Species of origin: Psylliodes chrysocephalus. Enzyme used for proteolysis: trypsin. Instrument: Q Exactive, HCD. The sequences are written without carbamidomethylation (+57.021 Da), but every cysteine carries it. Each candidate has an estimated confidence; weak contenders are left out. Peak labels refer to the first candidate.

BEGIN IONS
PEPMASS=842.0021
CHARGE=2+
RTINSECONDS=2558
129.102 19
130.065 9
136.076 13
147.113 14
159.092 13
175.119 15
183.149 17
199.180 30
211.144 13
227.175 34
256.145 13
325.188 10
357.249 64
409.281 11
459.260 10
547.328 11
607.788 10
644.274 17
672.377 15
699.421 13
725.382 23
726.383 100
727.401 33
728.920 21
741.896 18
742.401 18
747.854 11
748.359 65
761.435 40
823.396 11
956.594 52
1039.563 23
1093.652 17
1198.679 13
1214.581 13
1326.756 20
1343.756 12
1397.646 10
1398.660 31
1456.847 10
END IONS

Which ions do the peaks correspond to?
y3 357.25; y8 956.59; b2 227.18; a2 199.18; y12²⁺ 728.92; b11 1326.76; y1-H2O 129.10; internal PL-CO 183.15; y9 1093.65; y11²⁺ 672.38; y1 147.11; internal PL 211.14; immonium Y 136.08; y11 1343.76; b4-H2O 409.28; y9²⁺ 547.33; internal PNI 325.19

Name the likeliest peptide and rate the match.
#1 LIISYHPNIFKPLK: 99%